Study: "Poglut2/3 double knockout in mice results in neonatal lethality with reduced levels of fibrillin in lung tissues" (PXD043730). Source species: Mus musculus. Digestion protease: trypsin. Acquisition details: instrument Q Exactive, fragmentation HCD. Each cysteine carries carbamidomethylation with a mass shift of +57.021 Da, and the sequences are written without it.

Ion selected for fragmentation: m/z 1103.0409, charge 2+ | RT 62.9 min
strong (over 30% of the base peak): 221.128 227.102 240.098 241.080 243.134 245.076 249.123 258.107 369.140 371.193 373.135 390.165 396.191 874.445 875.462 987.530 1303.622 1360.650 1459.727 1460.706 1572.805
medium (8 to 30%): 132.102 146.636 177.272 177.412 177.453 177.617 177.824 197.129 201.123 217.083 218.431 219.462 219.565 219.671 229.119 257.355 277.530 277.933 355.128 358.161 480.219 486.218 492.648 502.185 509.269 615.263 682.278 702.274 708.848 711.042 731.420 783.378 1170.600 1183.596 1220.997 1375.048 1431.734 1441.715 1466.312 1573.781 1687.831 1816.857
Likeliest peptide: TFFILHDINSDGVLDEQEL (prob. 99%)
PTMs: none; Matched intensity: 60%; Bonds covered: 12 of 18; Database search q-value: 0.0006; Source protein: Nucleobindin-1 (Nucb1, Q02819); Precursor neutral mass: 2204.067 Da; Cleavage: one end was not made by the enzyme; Residues the ladder does not order: T1-F2, L5-D7, N9-D11, Q17-E18
What each peak is: 132.102 y1; 201.123 internal DI-28; 217.083 internal DE-28; 221.128 a2; 229.119 internal DI; 240.098 internal EQ-18; 243.134 y2-18; 245.076 internal DE; 249.123 b2; 258.107 internal EQ; 358.161 internal LDE; 371.193 y3-18; 373.135 internal DEQ; 396.191 b3; 480.219 internal HDIN; 486.218 internal LDEQ; 509.269 b4; 615.263 y5-18; 874.445 b7; 987.530 b8; 1170.600 b10-18; 1303.622 b11; 1360.650 b12; 1441.715 b13-18; 1459.727 b13; 1572.805 b14; 1687.831 b15; 1816.857 b16